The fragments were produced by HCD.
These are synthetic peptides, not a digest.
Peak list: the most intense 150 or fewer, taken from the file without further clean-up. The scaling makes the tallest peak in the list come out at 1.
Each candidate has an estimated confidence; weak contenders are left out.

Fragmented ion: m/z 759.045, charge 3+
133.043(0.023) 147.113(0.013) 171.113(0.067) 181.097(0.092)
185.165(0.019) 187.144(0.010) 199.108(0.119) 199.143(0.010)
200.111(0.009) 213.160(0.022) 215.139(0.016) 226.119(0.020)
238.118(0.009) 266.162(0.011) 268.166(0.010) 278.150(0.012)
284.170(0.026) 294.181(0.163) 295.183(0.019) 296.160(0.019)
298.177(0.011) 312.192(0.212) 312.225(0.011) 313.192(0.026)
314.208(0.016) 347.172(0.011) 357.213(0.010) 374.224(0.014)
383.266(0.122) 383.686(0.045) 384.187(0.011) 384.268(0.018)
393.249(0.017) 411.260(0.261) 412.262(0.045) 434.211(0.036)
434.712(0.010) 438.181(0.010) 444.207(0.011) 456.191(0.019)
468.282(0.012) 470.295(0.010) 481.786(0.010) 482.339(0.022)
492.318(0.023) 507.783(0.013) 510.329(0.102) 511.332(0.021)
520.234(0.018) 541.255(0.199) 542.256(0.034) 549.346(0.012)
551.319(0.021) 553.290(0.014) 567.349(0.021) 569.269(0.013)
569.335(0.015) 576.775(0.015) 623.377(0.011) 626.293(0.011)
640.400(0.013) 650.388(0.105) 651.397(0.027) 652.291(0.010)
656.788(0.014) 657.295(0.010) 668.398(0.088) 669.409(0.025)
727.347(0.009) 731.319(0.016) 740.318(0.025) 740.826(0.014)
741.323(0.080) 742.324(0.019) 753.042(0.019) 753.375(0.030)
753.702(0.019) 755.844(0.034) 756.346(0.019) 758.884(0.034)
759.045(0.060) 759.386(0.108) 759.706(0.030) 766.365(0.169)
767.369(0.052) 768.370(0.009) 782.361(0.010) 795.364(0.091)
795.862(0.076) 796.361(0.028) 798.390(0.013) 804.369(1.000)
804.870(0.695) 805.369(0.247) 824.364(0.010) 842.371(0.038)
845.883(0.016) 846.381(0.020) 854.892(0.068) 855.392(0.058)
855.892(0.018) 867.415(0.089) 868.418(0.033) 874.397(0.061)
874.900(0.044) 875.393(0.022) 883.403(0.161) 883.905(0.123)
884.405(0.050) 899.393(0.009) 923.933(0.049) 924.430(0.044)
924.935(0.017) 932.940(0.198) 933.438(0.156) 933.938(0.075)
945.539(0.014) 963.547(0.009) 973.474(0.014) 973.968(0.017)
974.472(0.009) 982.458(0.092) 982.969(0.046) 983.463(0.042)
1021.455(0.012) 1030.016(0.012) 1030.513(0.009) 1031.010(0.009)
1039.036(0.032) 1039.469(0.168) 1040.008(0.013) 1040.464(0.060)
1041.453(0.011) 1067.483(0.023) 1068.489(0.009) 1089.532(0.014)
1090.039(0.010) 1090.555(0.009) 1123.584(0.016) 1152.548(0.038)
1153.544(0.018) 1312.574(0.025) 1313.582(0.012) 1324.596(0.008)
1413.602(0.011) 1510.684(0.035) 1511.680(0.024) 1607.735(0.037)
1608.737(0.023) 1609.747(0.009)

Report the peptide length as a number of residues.
Residues: 21.

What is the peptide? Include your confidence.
{"PTLVVGTPPTC[Carbamidomethyl]LGDTPQPC[Carbamidomethyl]HK": "99%"}

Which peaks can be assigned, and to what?
133.04: Imm-C(cam); 147.11: y1; 171.11: a2; 181.10: b2-H2O; 185.17: internal LV-CO; 187.14: internal TL-CO; 199.11: b2; 199.14: internal VV; 200.11: b2 M+1; 213.16: internal LV; 215.14: internal TL; 226.12: internal PQ; 266.16: y2-H2O; 278.15: internal TPP-H2O; 284.17: y2; 294.18: b3-H2O; 295.18: b3-H2O M+1; 296.16: internal TPP; 312.19: b3; 313.19: b3 M+1; 314.21: internal TLV; 357.21: internal VVGT; 383.27: a4; 383.69: y6²⁺; 384.19: y6²⁺ M+1; 384.27: a4 M+1; 393.25: b4-H2O; 411.26: b4; 412.26: b4 M+1; 434.21: y7²⁺; 434.71: y7²⁺ M+1; 444.21: y3; 456.19: internal PPTC[Carbamidomethyl]; 492.32: b5-H2O; 510.33: b5; 511.33: b5 M+1; 520.23: y9²⁺; 541.26: y4; 542.26: y4 M+1; 549.35: b6-H2O; 567.35: b6; 576.78: y10²⁺; 626.29: internal PPTC[Carbamidomethyl]LG; 640.40: a7; 650.39: b7-H2O; 652.29: y5-NH3; 656.79: y11²⁺; 657.30: y11²⁺ M+1; 668.40: b7; 753.04: parent-H2O³⁺; 753.38: parent-NH3³⁺; 755.84: y13²⁺; 756.35: y13²⁺ M+1; 759.05: parent³⁺; 766.37: y6; 767.37: y6 M+1; 768.37: y6 M+2; 795.36: y14-H2O²⁺; 795.86: y14-H2O²⁺ M+1; 796.36: y14-H2O²⁺ M+2; 804.37: y14²⁺; 804.87: y14²⁺ M+1; 805.37: y14²⁺ M+2; 845.88: y15-H2O²⁺; 846.38: y15-NH3²⁺; 854.89: y15²⁺; 855.39: y15²⁺ M+1; 855.89: y15²⁺ M+2; 867.42: y7; 868.42: y7 M+1; 874.40: y16-H2O²⁺; 874.90: y16-H2O²⁺ M+1; 883.40: y16²⁺; 883.91: y16²⁺ M+1; 884.41: y16²⁺ M+2; 923.93: y17-H2O²⁺; 924.43: y17-H2O²⁺ M+1; 924.94: y17-H2O²⁺ M+2; 932.94: y17²⁺; 933.44: y17²⁺ M+1; 933.94: y17²⁺ M+2; 945.54: b10-H2O; 963.55: b10; 973.47: y18-H2O²⁺; 973.97: y18-H2O²⁺ M+1; 974.47: y18-H2O²⁺ M+2; 1021.46: y9-H2O; 1030.02: y19-H2O²⁺; 1030.51: y19-H2O²⁺ M+1; 1031.01: y19-H2O²⁺ M+2; 1039.47: y9; 1040.46: y9 M+1; 1089.53: y20²⁺; 1090.04: y20²⁺ M+1; 1123.58: b11; 1152.55: y10; 1153.54: y10 M+1; 1312.57: y11; 1313.58: y11 M+1; 1510.68: y13; 1511.68: y13 M+1; 1607.74: y14; 1608.74: y14 M+1; 1609.75: y14 M+2